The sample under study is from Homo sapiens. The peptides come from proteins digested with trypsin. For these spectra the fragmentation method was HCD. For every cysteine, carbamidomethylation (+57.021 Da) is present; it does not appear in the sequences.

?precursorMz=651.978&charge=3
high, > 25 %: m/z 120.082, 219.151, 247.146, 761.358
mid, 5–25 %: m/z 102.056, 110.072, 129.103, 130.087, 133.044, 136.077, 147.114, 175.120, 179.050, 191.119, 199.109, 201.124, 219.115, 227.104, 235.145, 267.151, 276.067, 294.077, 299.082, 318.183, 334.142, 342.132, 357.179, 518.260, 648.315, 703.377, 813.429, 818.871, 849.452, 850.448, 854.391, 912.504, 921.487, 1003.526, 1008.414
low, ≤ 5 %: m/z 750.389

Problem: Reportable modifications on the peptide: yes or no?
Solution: Yes; deamidation on N4.

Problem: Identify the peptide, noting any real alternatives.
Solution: {"VFAN(deam)PEDCVAFGKGENAK": "high, 99%"}

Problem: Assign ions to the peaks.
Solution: 120.082 -> immonium F | 219.151 -> a2 | 761.358 -> y14++ | 247.146 -> b2 | 342.132 -> internal N(deam)PE | 147.114 -> y1 | 129.103 -> y1-H2O | 921.487 -> y9 | 703.377 -> y7 | 850.448 -> y8 | 518.260 -> y5 | 334.142 -> internal FAN(deam) | 133.044 -> immonium C(cam) | 130.087 -> y1-NH3 | 227.104 -> internal PE | 854.391 -> y16++ | 818.871 -> y15++ | 199.109 -> internal PE-CO | 648.315 -> y12++ | 1003.526 -> y10-NH3 | 219.115 -> internal FA | 191.119 -> internal FA-CO | 276.067 -> internal DC | 102.056 -> immonium E | 318.183 -> b3 | 201.124 -> y2-NH3